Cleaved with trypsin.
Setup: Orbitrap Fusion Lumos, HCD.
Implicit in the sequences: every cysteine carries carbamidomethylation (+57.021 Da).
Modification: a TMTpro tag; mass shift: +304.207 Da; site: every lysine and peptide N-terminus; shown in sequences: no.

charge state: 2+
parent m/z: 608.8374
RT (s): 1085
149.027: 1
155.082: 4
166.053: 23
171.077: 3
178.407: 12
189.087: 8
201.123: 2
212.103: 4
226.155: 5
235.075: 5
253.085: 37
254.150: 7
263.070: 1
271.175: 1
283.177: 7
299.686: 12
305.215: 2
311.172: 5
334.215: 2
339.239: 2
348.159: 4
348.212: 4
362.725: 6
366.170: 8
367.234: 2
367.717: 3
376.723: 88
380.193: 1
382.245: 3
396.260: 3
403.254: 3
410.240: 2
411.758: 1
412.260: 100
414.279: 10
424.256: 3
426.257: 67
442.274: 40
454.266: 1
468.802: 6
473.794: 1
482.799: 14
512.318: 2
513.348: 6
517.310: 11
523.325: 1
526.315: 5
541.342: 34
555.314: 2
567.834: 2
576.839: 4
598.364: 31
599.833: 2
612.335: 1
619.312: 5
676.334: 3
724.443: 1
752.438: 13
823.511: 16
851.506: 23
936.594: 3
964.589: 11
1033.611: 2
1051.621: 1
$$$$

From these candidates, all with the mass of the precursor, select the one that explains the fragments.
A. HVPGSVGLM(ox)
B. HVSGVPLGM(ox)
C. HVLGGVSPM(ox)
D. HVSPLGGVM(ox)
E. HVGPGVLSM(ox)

(E)
b and y ions that find a matching peak: 7 for A, 6 for B, 6 for C, 6 for D and 17 for E.

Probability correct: 0.99
Assignments: {"y1": 166.053, "y2": 253.085, "y3": 366.170, "y6": 619.312, "y7": 676.334, "b1": 442.274, "b2": 541.342, "b3": 598.364, "b4 2+": 348.212, "b5": 752.438, "b5 2+": 376.723, "b6": 851.506, "b6 2+": 426.257, "b7": 964.589, "b7 2+": 482.799, "b8": 1051.621, "b8 2+": 526.315, "y2-CH4SO": 189.087, "y2-H2O": 235.075, "y3-H2O": 348.159, "y6-CH4SO": 555.314, "y7-CH4SO": 612.335, "b5-H2O 2+": 367.717, "b7-H2O 2+": 473.794, "b8-H2O": 1033.611, "b8-H2O 2+": 517.310, "a1": 414.279, "a2": 513.348, "a5": 724.443, "a6": 823.511, "a7": 936.594, "parent-CH4SO 2+": 576.839, "parent-H2O 2+": 599.833, "int(GP)": 155.082, "int(LS)": 201.123, "int(GPG)": 212.103, "int(VGP)": 254.150, "int(VGPG)": 311.172, "int(PGVL)": 367.234, "int(PGVLS)": 454.266, "whole tag": 305.215}